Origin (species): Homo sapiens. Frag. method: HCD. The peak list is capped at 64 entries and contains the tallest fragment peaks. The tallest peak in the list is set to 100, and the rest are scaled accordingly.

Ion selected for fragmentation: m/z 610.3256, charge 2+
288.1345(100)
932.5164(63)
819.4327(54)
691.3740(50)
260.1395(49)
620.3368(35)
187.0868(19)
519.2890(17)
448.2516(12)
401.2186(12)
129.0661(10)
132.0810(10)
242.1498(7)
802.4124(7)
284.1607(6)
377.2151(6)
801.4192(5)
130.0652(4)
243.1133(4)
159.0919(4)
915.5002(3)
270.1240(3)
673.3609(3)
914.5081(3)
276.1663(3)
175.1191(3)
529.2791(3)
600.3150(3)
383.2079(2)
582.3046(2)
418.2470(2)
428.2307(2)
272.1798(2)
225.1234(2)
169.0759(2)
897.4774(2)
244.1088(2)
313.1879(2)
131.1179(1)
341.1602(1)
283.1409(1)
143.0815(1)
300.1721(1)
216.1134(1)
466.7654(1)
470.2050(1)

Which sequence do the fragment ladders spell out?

The 2+ precursor at m/z 610.3256 corresponds to a neutral mass of 1218.637 Da.

The y ladder begins at 19.018 (water plus a proton) and is read from the C-terminus:
y1 175.1191: +156.1013 = R
y2 276.1663: +101.0472 = T
y3 377.2151: +101.0488 = T
y4 448.2516: +71.0365 = A
y5 519.2890: +71.0374 = A
y6 620.3368: +101.0478 = T
y7 691.3740: +71.0372 = A
y8 819.4327: +128.0587 = Q
y9 932.5164: +113.0837 = L/I
Taking the last y ion from MH+ leaves 287.13 = possibly M + R, or T + W (order not shown)

The b series is read from the N-terminus and starts from a proton (1.007):
b2 288.1345: +287.1272 = possibly M + R, or T + W (order not shown)
b3 401.2186: +113.0841 = L/I
b4 529.2791: +128.0605 = Q
b5 600.3150: +71.0359 = A

Putting the steps together: <287.1272>LQATAATTR. This is not a full sequence. L is written for L/I.

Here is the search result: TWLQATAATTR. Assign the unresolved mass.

Gap 287.1272 -> TW (287.127)
Total: 1218.636 Da calculated, 1218.637 Da from the precursor.

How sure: 99%
Fragment matches:
- 175.1191: y(1)
- 276.1663: y(2)
- 377.2151: y(3)
- 448.2516: y(4)
- 519.2890: y(5)
- 620.3368: y(6)
- 691.3740: y(7)
- 819.4327: y(8)
- 932.5164: y(9)
- 466.7654: y(9)++
- 288.1345: b(2)
- 401.2186: b(3)
- 529.2791: b(4)
- 600.3150: b(5)
- 673.3609: y(7)-H2O
- 801.4192: y(8)-H2O
- 802.4124: y(8)-NH3
- 914.5081: y(9)-H2O
- 270.1240: b(2)-H2O
- 383.2079: b(3)-H2O
- 582.3046: b(5)-H2O
- 260.1395: a(2)
- 143.0815: internal AA
- 242.1498: internal LQ
- 300.1721: internal WL
- 313.1879: internal LQA
- 428.2307: internal WLQ
- 159.0919: imm W